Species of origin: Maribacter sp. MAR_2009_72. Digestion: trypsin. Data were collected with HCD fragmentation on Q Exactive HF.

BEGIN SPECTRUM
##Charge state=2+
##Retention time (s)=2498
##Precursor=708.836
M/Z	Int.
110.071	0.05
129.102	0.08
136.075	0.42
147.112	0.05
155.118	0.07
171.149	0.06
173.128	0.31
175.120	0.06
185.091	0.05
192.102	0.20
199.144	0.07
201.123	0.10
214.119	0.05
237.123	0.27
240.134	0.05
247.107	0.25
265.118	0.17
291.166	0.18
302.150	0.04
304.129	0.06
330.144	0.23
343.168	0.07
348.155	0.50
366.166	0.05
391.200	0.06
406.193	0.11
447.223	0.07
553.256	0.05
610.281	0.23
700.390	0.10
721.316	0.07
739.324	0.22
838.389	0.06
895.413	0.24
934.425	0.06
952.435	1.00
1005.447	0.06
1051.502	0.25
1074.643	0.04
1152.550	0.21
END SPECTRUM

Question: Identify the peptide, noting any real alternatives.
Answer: YTTVGGVEGFDGSK [0.99]

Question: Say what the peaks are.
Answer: 147.11 -> y1; 291.17 -> y3; 406.19 -> y4; 553.26 -> y5; 610.28 -> y6; 739.32 -> y7; 838.39 -> y8; 895.41 -> y9; 952.44 -> y10; 1051.50 -> y11; 1152.55 -> y12; 265.12 -> b2; 366.17 -> b3; 129.10 -> y1-H2O; 721.32 -> y7-H2O; 934.43 -> y10-H2O; 247.11 -> b2-H2O; 348.16 -> b3-H2O; 447.22 -> b4-H2O; 237.12 -> a2; 173.13 -> TV-CO internal; 201.12 -> TV internal; 214.12 -> VGG internal; 136.08 -> Y immonium

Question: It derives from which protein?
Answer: Ferredoxin--NADP reductase (SAMN05192540_0396, A0A1H4JJD0, Maribacter dokdonensis), residues 328 to 341; the same sequence is also encoded elsewhere (other genes: 1).

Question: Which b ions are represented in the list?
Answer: b2 and b3.

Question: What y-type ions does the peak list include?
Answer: y1, y3, y4, y5, y6, y7, y8, y9, y10, y11 and y12.